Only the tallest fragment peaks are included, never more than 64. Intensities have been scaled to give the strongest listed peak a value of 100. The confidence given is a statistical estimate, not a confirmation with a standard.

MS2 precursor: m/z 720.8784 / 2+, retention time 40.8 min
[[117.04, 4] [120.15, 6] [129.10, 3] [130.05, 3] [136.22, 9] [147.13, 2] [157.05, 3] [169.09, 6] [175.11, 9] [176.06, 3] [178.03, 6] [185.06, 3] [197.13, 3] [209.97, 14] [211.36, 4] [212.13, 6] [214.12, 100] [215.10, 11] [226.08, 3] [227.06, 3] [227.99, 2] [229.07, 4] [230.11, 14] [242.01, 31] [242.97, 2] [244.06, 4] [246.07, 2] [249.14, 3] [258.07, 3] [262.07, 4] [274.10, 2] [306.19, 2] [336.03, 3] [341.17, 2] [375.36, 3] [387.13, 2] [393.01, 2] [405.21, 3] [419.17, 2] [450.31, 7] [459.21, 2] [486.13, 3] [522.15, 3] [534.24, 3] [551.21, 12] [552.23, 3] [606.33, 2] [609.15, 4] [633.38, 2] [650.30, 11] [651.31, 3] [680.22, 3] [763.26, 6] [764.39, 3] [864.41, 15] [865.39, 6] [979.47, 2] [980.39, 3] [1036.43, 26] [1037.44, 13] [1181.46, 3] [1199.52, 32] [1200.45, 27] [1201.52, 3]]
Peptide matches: {"(cam)-ALYGDTLVTGFAR": "80%"}
Neutral mass: 1439.742 Da
Labelled peaks: 120.15 (imm(F)); 129.10 (b1); 157.05 (y1-H2O); 175.11 (y1); 214.12 (a2); 229.07 (y2-NH3); 242.01 (b2); 246.07 (y2); 387.13 (b3-H2O); 393.01 (y3); 405.21 (b3); 450.31 (y4); 534.24 (y5-NH3); 551.21 (y5); 552.23 (y5 isotope); 650.30 (y6); 651.31 (y6 isotope); 864.41 (y8); 865.39 (y8 isotope); 979.47 (y9); 1036.43 (y10); 1037.44 (y10 isotope); 1181.46 (y11-H2O); 1199.52 (y11); 1200.45 (y11 isotope)

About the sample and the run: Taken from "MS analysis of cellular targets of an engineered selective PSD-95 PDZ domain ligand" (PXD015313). The sample was obtained from Rattus norvegicus. Proteins were subjected to digestion with trypsin. Note that the data were acquired on Orbitrap Fusion Lumos with HCD fragmentation. Fragment tolerance: 0.5 m/z.